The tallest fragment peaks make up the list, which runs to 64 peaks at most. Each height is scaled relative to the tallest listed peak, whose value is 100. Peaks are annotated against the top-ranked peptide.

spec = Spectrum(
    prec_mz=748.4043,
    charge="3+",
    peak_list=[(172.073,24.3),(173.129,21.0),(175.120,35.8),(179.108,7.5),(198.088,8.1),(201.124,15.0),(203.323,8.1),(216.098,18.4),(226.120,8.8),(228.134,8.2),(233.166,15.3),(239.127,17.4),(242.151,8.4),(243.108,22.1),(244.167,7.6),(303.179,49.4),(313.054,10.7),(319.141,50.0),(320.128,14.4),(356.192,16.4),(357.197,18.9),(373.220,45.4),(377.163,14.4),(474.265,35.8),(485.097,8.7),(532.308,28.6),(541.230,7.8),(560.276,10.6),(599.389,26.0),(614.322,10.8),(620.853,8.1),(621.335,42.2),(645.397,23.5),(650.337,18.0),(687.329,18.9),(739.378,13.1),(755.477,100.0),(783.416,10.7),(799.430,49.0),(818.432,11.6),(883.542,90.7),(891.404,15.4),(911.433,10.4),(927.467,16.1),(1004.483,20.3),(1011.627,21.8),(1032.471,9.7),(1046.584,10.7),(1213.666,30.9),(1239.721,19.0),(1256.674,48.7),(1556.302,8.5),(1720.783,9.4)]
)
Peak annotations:
ion	m/z
y_1 +R	175.120
y_3 +PT	373.220
y_5 +LL	599.389
y_7 +GV	755.477
y_8 +Q	883.542
y_9 +K	1011.627
y_11 +PM	1239.721
b_2 +IS	201.124
b_10	1004.483
y_3-NH3	356.192
b_18-NH3(2+)	927.467
a_2	173.129
int. PMK	357.197
Top candidate: ISGGNDKQGFPMKQGVLLPTR (90%)
PTMs: none; Theoretical neutral mass: 2242.1892 Da; Precursor error: +0.8 ppm; Explained intensity: 38%; From protein: Small ribosomal subunit protein eS6A (RPS6A, P0CX37); Position in protein: 52-72; Observed mass: 2242.191 Da; Residues the ladder does not order: I1-S2, G3-F10, P11-M12, G15-V16, P19-T20

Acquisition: In terms of species, the sample is from Saccharomyces cerevisiae. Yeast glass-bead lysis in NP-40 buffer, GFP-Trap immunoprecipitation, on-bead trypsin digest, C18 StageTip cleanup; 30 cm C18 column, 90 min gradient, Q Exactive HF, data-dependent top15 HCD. Conditions of this sample: material: cell lysate; extract: GFP-Trap immunoprecipitate. For digestion, trypsin was used. Instrument = Q Exactive HF. Peaks come from MaxQuant's processed lists, in which most multiply charged fragments are given as 1+.